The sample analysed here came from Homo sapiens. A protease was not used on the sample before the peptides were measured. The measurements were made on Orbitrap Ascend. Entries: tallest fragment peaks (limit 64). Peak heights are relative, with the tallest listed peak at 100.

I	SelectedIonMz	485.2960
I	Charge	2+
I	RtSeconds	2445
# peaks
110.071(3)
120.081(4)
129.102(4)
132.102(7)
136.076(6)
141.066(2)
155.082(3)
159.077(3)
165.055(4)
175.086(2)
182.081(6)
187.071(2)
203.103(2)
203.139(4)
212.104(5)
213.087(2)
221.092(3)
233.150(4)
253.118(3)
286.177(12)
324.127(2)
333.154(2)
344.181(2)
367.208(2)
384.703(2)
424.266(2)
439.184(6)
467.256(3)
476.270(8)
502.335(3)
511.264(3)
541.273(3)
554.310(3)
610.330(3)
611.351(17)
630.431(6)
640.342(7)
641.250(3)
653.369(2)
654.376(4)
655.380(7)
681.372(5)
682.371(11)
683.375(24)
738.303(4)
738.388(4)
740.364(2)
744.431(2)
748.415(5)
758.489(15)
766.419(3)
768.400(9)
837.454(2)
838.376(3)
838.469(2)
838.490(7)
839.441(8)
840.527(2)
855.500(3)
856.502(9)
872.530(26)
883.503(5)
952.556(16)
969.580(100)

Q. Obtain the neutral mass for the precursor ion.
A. (m/z − 1.00728) × 2 = 968.577 Da.

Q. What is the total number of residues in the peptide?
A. Number of residues: 8.

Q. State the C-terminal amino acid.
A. Leucine or isoleucine, written L/I.

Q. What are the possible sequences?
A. PNQKRLTL
Certainty: 0.99

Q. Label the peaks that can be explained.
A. 132.102 (y1); 212.104 (b2); 233.150 (y2); 502.335 (y4); 630.431 (y5); 758.489 (y6); 838.490 (b7); 855.500 (y7-NH3); 872.530 (y7); 969.580 (precursor)

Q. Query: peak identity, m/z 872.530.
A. The peak at m/z 872.530 is the ion y7, which here means the last 7 residues (NQKRLTL), charge 1+.

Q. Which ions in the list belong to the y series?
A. y1, y2, y4, y5, y6 and y7.

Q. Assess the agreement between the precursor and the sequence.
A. The computed m/z is 485.2956; the error is therefore +0.8 ppm.